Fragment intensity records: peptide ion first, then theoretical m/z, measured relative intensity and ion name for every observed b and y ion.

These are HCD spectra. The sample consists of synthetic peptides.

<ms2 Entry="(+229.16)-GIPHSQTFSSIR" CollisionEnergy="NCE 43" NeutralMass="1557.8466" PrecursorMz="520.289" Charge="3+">
<masses>175.119 287.192 288.203 317.697 361.213 375.235 400.276 425.243 462.267 497.328 609.336 634.387 710.383 838.442 925.474</masses>
<heights>12 16 2 8 6 2 100 2 7 7 7 3 9 4 9</heights>
<assignment>"y(1)" "b(1)" "y(2)" "b(4)^2" "b(5)^2" "y(3)" "b(2)" "b(6)^2" "y(4)" "b(3)" "y(5)" "b(4)" "y(6)" "y(7)" "y(8)"</assignment>
</ms2>

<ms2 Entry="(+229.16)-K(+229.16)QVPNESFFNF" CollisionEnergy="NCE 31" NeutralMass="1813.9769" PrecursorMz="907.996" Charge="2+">
<masses>166.086 280.129 427.198 513.329 577.850 587.428 621.366 694.901 715.487 768.435 814.555 825.456 1001.436 1025.651 1154.693 1241.725 1388.794 1535.862</masses>
<heights>2 13 5 11 48 13 100 97 34 58 72 67 11 9 14 15 16 6</heights>
<assignment>"y(1)" "y(2)" "y(3)" "b(5)^2" "b(6)^2" "b(1)" "b(7)^2" "b(8)^2" "b(2)" "b(9)^2" "b(3)" "b(10)^2" "y(8)" "b(5)" "b(6)" "b(7)" "b(8)" "b(9)"</assignment>
</ms2>

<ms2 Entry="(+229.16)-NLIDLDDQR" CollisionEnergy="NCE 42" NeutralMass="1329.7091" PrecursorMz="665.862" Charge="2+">
<masses>175.119 303.178 344.213 418.204 457.297 533.231 570.381 646.315 685.408 761.342 798.492 874.427 913.519 987.511 1028.546</masses>
<heights>25 100 38 15 31 2 9 14 32 3 3 2 5 2 6</heights>
<assignment>"y(1)" "y(2)" "b(1)" "y(3)" "b(2)" "y(4)" "b(3)" "y(5)" "b(4)" "y(6)" "b(5)" "y(7)" "b(6)" "y(8)" "b(7)"</assignment>
</ms2>

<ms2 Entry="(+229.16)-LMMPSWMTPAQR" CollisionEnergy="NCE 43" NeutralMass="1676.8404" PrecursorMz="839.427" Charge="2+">
<masses>175.119 303.178 343.254 374.215 471.267 474.295 572.315 605.335 702.388 703.356 789.420 889.435 975.499 976.467 1073.520 1106.540 1204.560 1335.601</masses>
<heights>37 5 100 3 28 84 5 41 2 5 19 5 7 7 20 3 6 7</heights>
<assignment>"y(1)" "y(2)" "b(1)" "y(3)" "y(4)" "b(2)" "y(5)" "b(3)" "b(4)" "y(6)" "b(5)" "y(7)" "b(6)" "y(8)" "y(9)" "b(7)" "y(10)" "y(11)"</assignment>
</ms2>

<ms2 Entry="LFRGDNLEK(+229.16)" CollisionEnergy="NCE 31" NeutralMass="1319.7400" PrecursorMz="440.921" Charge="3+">
<masses>261.160 309.705 352.180 376.276 408.722 417.261 505.318 530.801 589.309 604.335 618.402 703.352 816.436</masses>
<heights>1 1 3 100 2 3 95 6 18 14 5 86 12</heights>
<assignment>"b(2)" "y(3)^2" "b(6)^2" "y(1)" "b(7)^2" "b(3)" "y(2)" "y(7)^2" "b(5)" "y(8)^2" "y(3)" "b(6)" "b(7)"</assignment>
</ms2>

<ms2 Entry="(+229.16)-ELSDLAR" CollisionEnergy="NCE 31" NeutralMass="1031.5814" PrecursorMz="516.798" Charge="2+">
<masses>175.119 359.240 472.297 559.329 561.299 674.356 787.440 858.477</masses>
<heights>34 71 6 3 3 100 26 23</heights>
<assignment>"y(1)" "y(3)" "b(2)" "b(3)" "y(5)" "b(4)" "b(5)" "b(6)"</assignment>
</ms2>

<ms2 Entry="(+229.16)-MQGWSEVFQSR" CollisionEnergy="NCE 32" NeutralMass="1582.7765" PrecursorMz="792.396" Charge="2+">
<masses>175.119 262.151 361.211 390.210 489.269 537.278 546.291 636.346 732.370 765.389 819.402 852.421 948.445 1038.500 1047.513 1095.522 1194.582 1223.580 1322.640 1409.672</masses>
<heights>44 14 80 12 52 20 26 48 35 14 21 33 100 20 74 60 31 65 18 20</heights>
<assignment>"y(1)" "y(2)" "b(1)" "y(3)" "b(2)" "y(4)" "b(3)" "y(5)" "b(4)" "y(6)" "b(5)" "y(7)" "b(6)" "y(8)" "b(7)" "y(9)" "b(8)" "y(10)" "b(9)" "b(10)"</assignment>
</ms2>

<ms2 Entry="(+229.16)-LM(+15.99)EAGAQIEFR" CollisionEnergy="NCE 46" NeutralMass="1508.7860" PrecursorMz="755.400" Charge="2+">
<masses>175.119 322.187 343.254 451.230 490.290 564.314 619.332 690.369 692.373 747.391 763.410 818.428 820.431 891.468 946.487 1020.511</masses>
<heights>100 98 55 10 5 9 8 6 5 15 7 7 10 22 9 10</heights>
<assignment>"y(1)" "y(2)" "b(1)" "y(3)" "b(2)" "y(4)" "b(3)" "b(4)" "y(5)" "b(5)" "y(6)" "b(6)" "y(7)" "y(8)" "b(7)" "y(9)"</assignment>
</ms2>

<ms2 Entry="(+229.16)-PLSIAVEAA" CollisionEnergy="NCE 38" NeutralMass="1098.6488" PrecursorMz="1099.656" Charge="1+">
<masses>327.223 440.307 527.339 640.423 711.460 810.529 939.571 1010.608</masses>
<heights>3 43 100 51 70 24 18 4</heights>
<assignment>"b(1)" "b(2)" "b(3)" "b(4)" "b(5)" "b(6)" "b(7)" "b(8)"</assignment>
</ms2>

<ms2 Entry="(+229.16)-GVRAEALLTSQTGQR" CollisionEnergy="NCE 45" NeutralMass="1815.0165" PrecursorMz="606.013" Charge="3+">
<masses>175.119 271.684 287.192 303.178 307.203 360.199 371.724 386.260 407.243 461.247 463.785 520.327 570.851 589.305 613.398 614.367 676.337 678.396 715.889 742.441 757.430 777.385 813.478 821.460 890.469 926.562 1003.553 1039.646 1074.590 1140.694 1203.633 1227.726 1274.670</masses>
<heights>100 32 14 8 4 21 74 29 38 27 58 44 20 15 2 14 50 6 1 23 1 62 22 4 40 24 15 9 17 2 9 4 11</heights>
<assignment>"y(1)" "b(3)^2" "b(1)" "y(2)" "b(4)^2" "y(3)" "b(5)^2" "b(2)" "b(6)^2" "y(4)" "b(7)^2" "b(8)^2" "b(9)^2" "y(5)" "b(4)" "b(10)^2" "y(6)" "b(11)^2" "y(13)^2" "b(5)" "b(13)^2" "y(7)" "b(6)" "b(14)^2" "y(8)" "b(7)" "y(9)" "b(8)" "y(10)" "b(9)" "y(11)" "b(10)" "y(12)"</assignment>
</ms2>

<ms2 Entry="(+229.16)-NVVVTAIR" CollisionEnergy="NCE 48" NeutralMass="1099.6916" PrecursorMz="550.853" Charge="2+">
<masses>175.119 288.203 344.213 359.240 443.282 460.288 542.350 559.356 641.418 658.425 742.466 757.493 813.503</masses>
<heights>100 7 58 10 64 5 46 5 18 4 8 3 2</heights>
<assignment>"y(1)" "y(2)" "b(1)" "y(3)" "b(2)" "y(4)" "b(3)" "y(5)" "b(4)" "y(6)" "b(5)" "y(7)" "b(6)"</assignment>
</ms2>

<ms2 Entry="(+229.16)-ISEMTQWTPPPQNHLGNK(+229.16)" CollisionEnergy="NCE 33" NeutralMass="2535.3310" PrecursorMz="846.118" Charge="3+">
<masses>343.254 376.276 399.245 430.286 456.267 490.319 547.340 559.329 568.822 617.349 660.424 665.875 690.369 716.399 791.417 797.483 809.439 911.526 919.476 1105.555 1136.637 1206.603 1233.690 1330.743</masses>
<heights>18 19 6 3 4 5 37 15 27 69 22 100 21 4 17 11 3 5 46 14 16 23 15 12</heights>
<assignment>"b(1)" "y(1)" "y(5)^2" "b(2)" "y(6)^2" "y(2)" "y(3)" "b(3)" "y(8)^2" "y(9)^2" "y(4)" "y(10)^2" "b(4)" "y(11)^2" "b(5)" "y(5)" "y(12)^2" "y(6)" "b(6)" "b(7)" "y(8)" "b(8)" "y(9)" "y(10)"</assignment>
</ms2>

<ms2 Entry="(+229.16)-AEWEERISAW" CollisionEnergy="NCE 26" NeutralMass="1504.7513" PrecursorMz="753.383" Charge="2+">
<masses>430.250 632.352 651.338 745.372 761.394</masses>
<heights>40 20 40 100 60</heights>
<assignment>"b(2)" "y(5)" "b(9)^2" "b(4)" "y(6)"</assignment>
</ms2>

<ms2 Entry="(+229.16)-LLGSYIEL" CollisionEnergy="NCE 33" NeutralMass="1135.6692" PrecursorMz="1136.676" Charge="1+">
<masses>343.254 374.229 456.338 513.360 600.392 763.455 794.429 876.539 1005.582</masses>
<heights>83 2 61 40 77 100 2 62 51</heights>
<assignment>"b(1)" "y(3)" "b(2)" "b(3)" "b(4)" "b(5)" "y(7)" "b(6)" "b(7)"</assignment>
</ms2>